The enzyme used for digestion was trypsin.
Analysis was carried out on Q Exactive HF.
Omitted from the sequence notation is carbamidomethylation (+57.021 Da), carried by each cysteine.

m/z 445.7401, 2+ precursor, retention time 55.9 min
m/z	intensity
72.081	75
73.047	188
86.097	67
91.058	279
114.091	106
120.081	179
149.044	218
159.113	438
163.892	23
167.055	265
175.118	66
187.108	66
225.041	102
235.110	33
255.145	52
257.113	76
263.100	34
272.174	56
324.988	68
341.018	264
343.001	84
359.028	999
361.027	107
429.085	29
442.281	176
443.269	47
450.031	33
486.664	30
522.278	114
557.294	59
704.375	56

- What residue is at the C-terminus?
  Arginine, R.

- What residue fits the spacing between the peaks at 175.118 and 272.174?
  Observed 97.056, residue mass 97.053, matched to proline (P).

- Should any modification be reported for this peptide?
  No, none to report.

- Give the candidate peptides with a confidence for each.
  1. SVFDGIPR - 0.99

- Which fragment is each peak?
  72.081	imm(V)
86.097	imm(L/I)
120.081	imm(F)
159.113	a2+
175.118	y1+
187.108	b2+
255.145	y2-NH3+
272.174	y2+
442.281	y4+
557.294	y5+
704.375	y6+